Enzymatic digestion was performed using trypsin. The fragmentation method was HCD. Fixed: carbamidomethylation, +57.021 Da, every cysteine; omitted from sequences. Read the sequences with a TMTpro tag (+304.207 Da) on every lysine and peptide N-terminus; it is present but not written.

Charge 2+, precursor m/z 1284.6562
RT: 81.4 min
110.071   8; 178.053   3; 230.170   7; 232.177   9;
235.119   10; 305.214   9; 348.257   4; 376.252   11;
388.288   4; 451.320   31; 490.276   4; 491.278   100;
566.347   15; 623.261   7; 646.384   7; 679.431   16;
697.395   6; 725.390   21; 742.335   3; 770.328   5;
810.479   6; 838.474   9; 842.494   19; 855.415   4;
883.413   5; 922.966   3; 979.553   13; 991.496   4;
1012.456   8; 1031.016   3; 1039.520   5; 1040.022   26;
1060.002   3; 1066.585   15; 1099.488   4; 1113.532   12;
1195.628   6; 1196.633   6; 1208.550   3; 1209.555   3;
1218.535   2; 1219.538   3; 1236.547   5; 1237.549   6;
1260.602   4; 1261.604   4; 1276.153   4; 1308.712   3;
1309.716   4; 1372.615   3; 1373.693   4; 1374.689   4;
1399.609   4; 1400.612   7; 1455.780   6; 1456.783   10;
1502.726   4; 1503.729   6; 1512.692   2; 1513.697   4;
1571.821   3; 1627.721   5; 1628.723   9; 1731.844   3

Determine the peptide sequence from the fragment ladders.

Precursor (2+) at m/z 1284.6562: neutral mass 2567.298 Da.

y series, read from the C-terminus, beginning at water plus a proton (19.018):
y1 451.320: +432.302 = K(+304.21)
y2 566.347: +115.027 = D
y3 679.431: +113.084 = L/I
y4 842.494: +163.063 = Y
y5 979.553: +137.059 = H
y6 1066.585: +87.032 = S
y7 1195.628: +129.043 = E
y8 1308.712: +113.084 = L/I
y9 1455.780: +147.068 = F
From: last y ion; to: whole peptide (MH+); difference: 1112.53 = a gap that this step does not resolve

From a start of one proton (1.007), the b ions read from the N-terminal end:
b1 376.252: +375.245 = A with the terminal +304.21
b2 491.278: +115.026 = D
b4 725.390: +234.112 = maybe A + Y, or F + S, or H + P; order not shown
b5 838.474: +113.084 = L/I
b7 1113.532: +275.058 = maybe C(+57.02) + D; order not shown
b8 1260.602: +147.070 = F
b9 1373.693: +113.091 = L/I
b10 1502.726: +129.033 = E

Reading, N- to C-terminus: AD(234.112 Da)L(275.058 Da)FLESHYLDK (unresolved stretches are given as masses). L = Leu or Ile.

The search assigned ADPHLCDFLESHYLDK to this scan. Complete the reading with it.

Gap 234.112 -> PH (234.112)
Gap 275.058 -> C[Carbamidomethyl]D (275.058)
The whole peptide comes to 2567.298 Da, against 2567.298 measured.

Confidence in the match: 99%
Assigned peaks:
imm H 110.071
internal-PH 235.119
whole tag 305.214
a1 348.257
b1 376.252
y1 451.320
b2 491.278
y2 566.347
internal-PHLCD 623.261
y3 679.431
a4 697.395
b4 725.390
internal-PHLCDF 770.328
a5 810.479
b5 838.474
y4 842.494
y5 979.553
y14-NH3++ 1031.016
y14++ 1039.520
y6 1066.585
b7 1113.532
y7 1195.628
y7 isotope 1196.633
b8 1260.602
b8 isotope 1261.604
p-NH3++ 1276.153
y8 1308.712
y8 isotope 1309.716
b9 1373.693
b9 isotope 1374.689
y9 1455.780
y9 isotope 1456.783
b10 1502.726
b10 isotope 1503.729